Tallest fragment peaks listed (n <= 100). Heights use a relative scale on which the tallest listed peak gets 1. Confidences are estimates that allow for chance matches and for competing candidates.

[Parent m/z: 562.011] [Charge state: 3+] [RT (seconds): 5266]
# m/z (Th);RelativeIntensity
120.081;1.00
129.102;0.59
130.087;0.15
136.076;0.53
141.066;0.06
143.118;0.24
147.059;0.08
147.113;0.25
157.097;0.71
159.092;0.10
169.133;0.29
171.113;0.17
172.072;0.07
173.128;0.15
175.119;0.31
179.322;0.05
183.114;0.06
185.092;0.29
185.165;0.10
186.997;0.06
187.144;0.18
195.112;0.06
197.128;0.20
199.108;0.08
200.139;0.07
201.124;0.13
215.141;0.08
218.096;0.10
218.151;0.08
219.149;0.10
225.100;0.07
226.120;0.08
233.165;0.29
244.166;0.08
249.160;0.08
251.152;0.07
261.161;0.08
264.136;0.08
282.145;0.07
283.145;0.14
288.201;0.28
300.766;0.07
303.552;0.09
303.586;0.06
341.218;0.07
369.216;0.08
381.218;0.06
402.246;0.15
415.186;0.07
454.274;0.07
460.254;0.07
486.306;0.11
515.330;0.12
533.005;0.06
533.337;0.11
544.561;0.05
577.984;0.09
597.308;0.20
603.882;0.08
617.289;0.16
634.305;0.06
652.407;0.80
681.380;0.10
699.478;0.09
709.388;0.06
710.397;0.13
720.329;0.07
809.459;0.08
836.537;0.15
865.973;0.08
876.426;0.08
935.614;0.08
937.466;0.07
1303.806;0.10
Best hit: SPPVPTGLVHLVVVAAK [very strong]
PTMs: none; Molecular formula: C79H134N20O20; Monoisotopic mass: 1683.0083 Da; Explained intensity: 36%; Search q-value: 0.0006; Neutral mass: 1683.011 Da
Fragment assignments: 147.113: y1 | 218.151: y2 | 244.166: y5²⁺ | 699.478: y7 | 836.537: y8 | 935.614: y9 | 603.882: y12²⁺ | 1303.806: y13 | 652.407: y13²⁺ | 185.092: b2 | 282.145: b3 | 381.218: b4 | 129.102: y1-H2O | 130.087: y1-NH3 | 200.139: y2-H2O | 201.124: y2-NH3 | 264.136: b3-H2O | 460.254: b5-H2O | 157.097: a2 | 341.218: internal-VVAA | 369.216: internal-PTGL

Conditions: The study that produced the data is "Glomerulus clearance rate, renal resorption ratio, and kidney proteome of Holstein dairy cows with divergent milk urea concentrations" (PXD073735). Origin (species): Bos taurus. Conditions of this sample: strain: German Holstein; material: kidney cortex and medulla; medium: total mixed ration, 15% crude protein. Enzyme used for proteolysis: trypsin. Source instrument: Q Exactive HF.